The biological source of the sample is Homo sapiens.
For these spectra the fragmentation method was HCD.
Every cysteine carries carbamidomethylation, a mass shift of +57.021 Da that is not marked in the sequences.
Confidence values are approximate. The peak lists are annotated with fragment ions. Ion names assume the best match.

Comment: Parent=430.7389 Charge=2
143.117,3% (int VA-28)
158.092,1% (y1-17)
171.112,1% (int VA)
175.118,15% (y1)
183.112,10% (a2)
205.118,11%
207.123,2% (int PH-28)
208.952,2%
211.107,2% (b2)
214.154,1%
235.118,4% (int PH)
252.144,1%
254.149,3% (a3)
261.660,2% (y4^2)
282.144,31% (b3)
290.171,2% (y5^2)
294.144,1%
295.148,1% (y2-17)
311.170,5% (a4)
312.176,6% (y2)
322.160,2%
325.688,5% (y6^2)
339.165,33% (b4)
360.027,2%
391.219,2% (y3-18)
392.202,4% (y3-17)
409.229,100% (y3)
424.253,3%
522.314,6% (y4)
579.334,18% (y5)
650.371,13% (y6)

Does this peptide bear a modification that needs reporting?
Yes, it is modified: cyclisation to pyroglutamate on the N-terminus.

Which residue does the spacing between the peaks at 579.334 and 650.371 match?
The two peaks differ by 71.037; this matches alanine (A), residue mass 71.037.

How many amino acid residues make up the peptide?
Its length is 8 residues.

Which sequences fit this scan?
#1 (pyro)-QVAGLPHR (almost certain)

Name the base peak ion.
That peak, m/z 409.229, is y3: the last 3 residues (PHR), charge 1+.